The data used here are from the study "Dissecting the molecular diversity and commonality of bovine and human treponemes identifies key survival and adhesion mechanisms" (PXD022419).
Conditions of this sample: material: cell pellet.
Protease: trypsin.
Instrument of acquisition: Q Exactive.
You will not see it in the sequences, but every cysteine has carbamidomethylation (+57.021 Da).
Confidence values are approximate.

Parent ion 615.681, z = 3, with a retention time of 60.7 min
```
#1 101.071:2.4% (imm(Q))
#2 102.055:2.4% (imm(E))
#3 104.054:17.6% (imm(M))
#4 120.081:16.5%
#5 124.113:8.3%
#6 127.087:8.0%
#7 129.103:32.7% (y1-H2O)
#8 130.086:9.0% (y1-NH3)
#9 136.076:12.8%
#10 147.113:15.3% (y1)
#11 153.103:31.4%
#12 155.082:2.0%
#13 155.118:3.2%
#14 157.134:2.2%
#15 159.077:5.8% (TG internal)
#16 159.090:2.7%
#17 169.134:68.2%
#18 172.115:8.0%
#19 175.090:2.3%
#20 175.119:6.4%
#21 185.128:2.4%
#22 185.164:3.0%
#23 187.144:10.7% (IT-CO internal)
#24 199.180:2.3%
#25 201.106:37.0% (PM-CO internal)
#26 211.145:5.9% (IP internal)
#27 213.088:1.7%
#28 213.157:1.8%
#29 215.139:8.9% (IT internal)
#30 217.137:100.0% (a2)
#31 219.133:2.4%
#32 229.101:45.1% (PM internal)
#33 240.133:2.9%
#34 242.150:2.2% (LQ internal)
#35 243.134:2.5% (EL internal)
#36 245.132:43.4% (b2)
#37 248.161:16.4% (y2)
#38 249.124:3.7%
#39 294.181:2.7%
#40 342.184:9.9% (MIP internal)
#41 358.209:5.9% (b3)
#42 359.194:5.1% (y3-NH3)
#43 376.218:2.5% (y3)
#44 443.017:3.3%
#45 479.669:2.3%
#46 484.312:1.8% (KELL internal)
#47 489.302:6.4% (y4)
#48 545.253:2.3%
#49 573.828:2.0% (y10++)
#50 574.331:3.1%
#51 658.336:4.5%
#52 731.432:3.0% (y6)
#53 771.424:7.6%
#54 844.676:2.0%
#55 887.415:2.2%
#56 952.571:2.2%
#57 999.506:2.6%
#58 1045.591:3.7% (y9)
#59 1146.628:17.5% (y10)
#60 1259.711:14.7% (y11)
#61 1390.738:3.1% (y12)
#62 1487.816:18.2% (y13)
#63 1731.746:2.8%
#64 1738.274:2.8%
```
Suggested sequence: IMIPMITGEKELLQTK
Confidence in the match: 0.99
Modifications: none | Elemental formula: C82H145N19O24S2 | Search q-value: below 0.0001 | Source protein: Phosphoenolpyruvate-protein phosphotransferase (ptsI, A0A0B7GSZ7) | Protein positions: 390-405